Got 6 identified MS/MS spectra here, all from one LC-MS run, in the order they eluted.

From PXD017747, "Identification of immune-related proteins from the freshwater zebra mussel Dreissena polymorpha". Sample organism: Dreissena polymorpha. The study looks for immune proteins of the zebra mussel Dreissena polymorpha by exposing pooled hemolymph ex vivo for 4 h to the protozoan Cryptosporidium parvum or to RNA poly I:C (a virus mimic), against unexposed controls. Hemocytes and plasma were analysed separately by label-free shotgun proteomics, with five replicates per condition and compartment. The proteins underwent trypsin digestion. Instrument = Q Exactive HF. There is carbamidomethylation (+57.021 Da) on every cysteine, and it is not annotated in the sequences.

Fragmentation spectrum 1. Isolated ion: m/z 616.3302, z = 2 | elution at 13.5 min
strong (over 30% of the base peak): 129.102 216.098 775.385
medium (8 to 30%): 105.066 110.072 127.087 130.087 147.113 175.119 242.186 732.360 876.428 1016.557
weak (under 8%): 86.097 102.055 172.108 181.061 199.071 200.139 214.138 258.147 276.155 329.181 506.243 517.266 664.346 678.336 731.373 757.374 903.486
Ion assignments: y1-H2O+ 129.10 | b2+ 216.10 | y7+ 775.39 | int(LK) 242.19 | y1+ 147.11 | y1-NH3+ 130.09 | y9+ 1016.56 | imm L/I 86.10 | y8+ 903.49 | y2+ 276.16 | y2-H2O+ 258.15 | b3+ 329.18 | y6+ 678.34 | y4+ 506.24 | b2-NH3+ 199.07 | y7-H2O+ 757.37 | imm E 102.06
First choice: SQLKPTATEEK
How sure: very high, 99%
Other candidates: none close

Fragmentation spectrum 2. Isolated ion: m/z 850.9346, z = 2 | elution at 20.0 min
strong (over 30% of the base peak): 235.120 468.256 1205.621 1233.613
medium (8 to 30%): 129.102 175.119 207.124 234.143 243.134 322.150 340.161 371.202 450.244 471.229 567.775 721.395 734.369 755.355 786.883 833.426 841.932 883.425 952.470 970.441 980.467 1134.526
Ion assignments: y4+ 468.26 | b12+ 1233.61 | int(PH) 235.12 | precursor-H2O++ 841.93 | b9+ 980.47 | y7+ 721.40 | int(PH-CO) 207.12 | y4-H2O+ 450.24 | y2+ 234.14 | y1-H2O+ 129.10 | a9+ 952.47 | b11+ 1134.53 | y3+ 371.20 | int(PHS) 322.15 | b11++ 567.78 | b4+ 471.23 | b14++ 734.37 | b6+ 755.36
First choice: EANRHFGPAPGVPHSK
How sure: high, 90%
Other candidates: none close

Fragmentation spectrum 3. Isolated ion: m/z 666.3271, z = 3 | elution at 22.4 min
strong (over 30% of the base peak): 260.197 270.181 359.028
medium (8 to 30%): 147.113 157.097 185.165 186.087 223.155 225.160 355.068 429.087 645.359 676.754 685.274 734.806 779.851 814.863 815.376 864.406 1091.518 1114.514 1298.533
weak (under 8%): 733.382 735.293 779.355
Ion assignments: y2+ 260.20 | b3+ 270.18 | y14++ 814.86 | y1+ 147.11 | b2+ 157.10 | y15++ 864.41 | y13++ M+1 779.85 | y9+ 1114.51 | y13++ 779.36 | y6+ 733.38
First choice: GVIVANNTNHEDRDSDIK
How sure: high, 90%
Other candidates: none close

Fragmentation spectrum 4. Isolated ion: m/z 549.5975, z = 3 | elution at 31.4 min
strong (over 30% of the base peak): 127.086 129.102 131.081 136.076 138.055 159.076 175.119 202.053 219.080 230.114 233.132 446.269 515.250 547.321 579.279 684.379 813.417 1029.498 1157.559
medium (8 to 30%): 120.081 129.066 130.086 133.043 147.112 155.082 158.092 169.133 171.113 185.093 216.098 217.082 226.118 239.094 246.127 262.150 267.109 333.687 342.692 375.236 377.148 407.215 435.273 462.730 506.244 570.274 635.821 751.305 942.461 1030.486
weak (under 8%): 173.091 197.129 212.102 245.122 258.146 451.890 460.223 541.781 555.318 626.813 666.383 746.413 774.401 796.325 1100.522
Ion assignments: b2+ 159.08 | a2+ 131.08 | y1+ 175.12 | y11++ 579.28 | y5+ 547.32 | y6+ 684.38 | b3+ 230.11 | int(AM(ox)) 219.08 | y9+ 1029.50 | y7+ 813.42 | y4+ 446.27 | y11+ 1157.56 | y9++ 515.25 | y12++ 635.82 | y6-H2O++ 333.69 | b4+ 377.15 | int(LG) 171.11 | y11-H2O++ 570.27 | y3+ 375.24 | y6++ 342.69 | y8+ 942.46 | y9-H2O++ 506.24 | y2+ 262.15 | y7++ 407.22 | int(SE) 217.08 | y8-H2O++ 462.73 | y1-NH3+ 158.09 | int(EH) 267.11 | int(GA) 129.07 | int(TA-H2O) 155.08 | int(GAS) 216.10 | y12-H2O++ 626.81 | y2-NH3+ 245.12 | y10+ 1100.52 | b3-H2O+ 212.10 | int(TA) 173.09
First choice: SAAM(ox)LGASEEHTALSR
How sure: very high, 99%
Other candidates: none close

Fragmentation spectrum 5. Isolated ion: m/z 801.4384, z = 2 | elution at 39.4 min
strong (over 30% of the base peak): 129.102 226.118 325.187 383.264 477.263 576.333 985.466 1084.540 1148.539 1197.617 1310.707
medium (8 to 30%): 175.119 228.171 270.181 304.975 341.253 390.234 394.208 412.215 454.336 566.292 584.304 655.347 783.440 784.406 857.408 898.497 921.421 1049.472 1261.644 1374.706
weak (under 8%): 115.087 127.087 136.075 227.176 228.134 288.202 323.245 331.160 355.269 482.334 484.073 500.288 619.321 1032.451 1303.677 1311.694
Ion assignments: y10-CH4SO+ 1197.62 | y9+ 1148.54 | y8-CH4SO+ 985.47 | y11-CH4SO+ 1310.71 | y9-CH4SO+ 1084.54 | y8+ 1049.47 | y1+ 175.12 | b2+ 228.17 | y7+ 921.42 | y7-CH4SO+ 857.41 | b3+ 341.25 | y10+ 1261.64 | y11+ 1374.71 | b4+ 454.34 | int(KLL) 355.27 | y8-NH3+ 1032.45 | b3-H2O+ 323.25 | y2+ 288.20
First choice: VKLLVQNQDEM(ox)IR
How sure: very high, 98%
Other candidates: none close

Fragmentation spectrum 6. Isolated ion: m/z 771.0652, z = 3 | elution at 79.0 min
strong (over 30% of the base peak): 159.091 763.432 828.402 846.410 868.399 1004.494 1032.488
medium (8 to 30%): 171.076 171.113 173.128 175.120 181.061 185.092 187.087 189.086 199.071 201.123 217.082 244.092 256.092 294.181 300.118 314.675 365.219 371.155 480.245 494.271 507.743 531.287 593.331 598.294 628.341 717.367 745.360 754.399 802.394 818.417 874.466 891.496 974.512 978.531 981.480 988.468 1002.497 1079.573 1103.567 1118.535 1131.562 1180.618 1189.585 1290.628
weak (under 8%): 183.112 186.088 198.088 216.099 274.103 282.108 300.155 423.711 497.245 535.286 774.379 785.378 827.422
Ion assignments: imm W 159.09 | b7+ 846.41 | b8+ 1032.49 | b7-H2O+ 828.40 | a8+ 1004.49 | y7+ 763.43 | y11+ 1180.62 | b6+ 745.36 | y5+ 593.33 | y9+ 978.53 | y4+ 480.25 | b9+ 1131.56 | a9+ 1103.57 | b5+ 598.29 | y3+ 365.22 | y2+ 294.18 | int(VT) 201.12 | y10+ 1079.57 | b8-H2O++ 507.74 | y8-NH3+ 874.47 | y10-H2O++ 531.29 | a7+ 818.42 | a6+ 717.37 | int(TS-H2O) 171.08 | int(TS) 189.09 | int(VT-CO) 173.13 | int(GI) 171.11 | y8+ 891.50 | b7++ 423.71 | b4+ 497.25 | int(SQ) 216.10 | int(QG) 186.09 | y3++ 183.11 | int(IDA) 300.16 | int(SQ-H2O) 198.09
First choice: RNPETFTWVTTSQGIIDAFK
How sure: very high, 99%
Other candidates: none close
Probable second peptide in the scan: ESTALQDMFTAHIGAMDTFAR/3 at m/z 771.69, with y1+ 175.12 | b2+ 217.08 | y4+ 494.27 | y8+ 868.40 | y9+ 981.48 | y10+ 1118.54 | y11+ 1189.59 | y12+ 1290.63